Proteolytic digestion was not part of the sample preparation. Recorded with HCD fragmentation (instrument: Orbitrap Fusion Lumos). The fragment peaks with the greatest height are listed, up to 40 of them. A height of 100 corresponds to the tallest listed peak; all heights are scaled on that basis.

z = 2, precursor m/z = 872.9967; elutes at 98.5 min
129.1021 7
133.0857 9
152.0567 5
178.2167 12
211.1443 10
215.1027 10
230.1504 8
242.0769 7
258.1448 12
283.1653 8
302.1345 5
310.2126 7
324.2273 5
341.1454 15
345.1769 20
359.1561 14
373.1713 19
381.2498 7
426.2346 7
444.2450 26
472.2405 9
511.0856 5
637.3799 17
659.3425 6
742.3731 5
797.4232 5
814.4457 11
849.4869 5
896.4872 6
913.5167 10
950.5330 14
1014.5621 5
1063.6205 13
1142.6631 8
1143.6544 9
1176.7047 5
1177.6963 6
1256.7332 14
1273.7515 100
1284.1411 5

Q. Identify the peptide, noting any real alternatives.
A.
- VDSGIPLLTNFQVTKL, probability 0.99

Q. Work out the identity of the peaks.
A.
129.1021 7 ?
133.0857 9 ?
152.0567 5 ?
178.2167 12 ?
211.1443 10 internal IP
215.1027 10 b2
230.1504 8 internal TK
242.0769 7 ?
258.1448 12 internal SGI
283.1653 8 ?
302.1345 5 b3
310.2126 7 ?
324.2273 5 internal IPL
341.1454 15 b4-H2O
345.1769 20 ?
359.1561 14 b4
373.1713 19 internal DSGI
381.2498 7 internal GIPL
426.2346 7 ?
444.2450 26 a5
472.2405 9 b5
511.0856 5 ?
637.3799 17 y11++
659.3425 6 ?
742.3731 5 ?
797.4232 5 ?
814.4457 11 ?
849.4869 5 y7
896.4872 6 ?
913.5167 10 ?
950.5330 14 y8
1014.5621 5 ?
1063.6205 13 y9
1142.6631 8 ?
1143.6544 9 ?
1176.7047 5 y10
1177.6963 6 ?
1256.7332 14 y11-NH3
1273.7515 100 y11
1284.1411 5 ?